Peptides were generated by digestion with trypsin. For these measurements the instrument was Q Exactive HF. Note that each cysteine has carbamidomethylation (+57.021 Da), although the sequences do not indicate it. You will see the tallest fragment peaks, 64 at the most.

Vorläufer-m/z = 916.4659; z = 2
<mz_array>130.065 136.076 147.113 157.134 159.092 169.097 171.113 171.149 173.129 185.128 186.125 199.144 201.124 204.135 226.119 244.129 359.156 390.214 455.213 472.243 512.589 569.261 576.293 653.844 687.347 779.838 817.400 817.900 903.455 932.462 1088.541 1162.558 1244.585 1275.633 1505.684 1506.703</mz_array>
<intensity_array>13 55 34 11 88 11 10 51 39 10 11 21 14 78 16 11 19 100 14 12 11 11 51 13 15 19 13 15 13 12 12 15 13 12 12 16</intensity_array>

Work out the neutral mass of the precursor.
Neutral mass: 1830.917 Da; formula: (m/z − 1.00728) × 2.

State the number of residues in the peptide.
Its length is 15 residues.

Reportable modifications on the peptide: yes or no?
Nope.

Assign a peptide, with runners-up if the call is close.
VVKDDLTENELWWGK (near certain, 99%)

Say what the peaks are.
147.113	y1
204.135	y2
390.214	y3
576.293	y4
932.462	y7
1162.558	y9
1275.633	y10
1505.684	y12
817.400	y13++
199.144	b2
186.125	y2-H2O
171.149	a2
244.129	int KD
359.156	int KDD
472.243	int KDDL
159.092	W immonium
817.900	y13++ iso1

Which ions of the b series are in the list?
b2.

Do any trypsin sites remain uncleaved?
Yes, 1: after K3.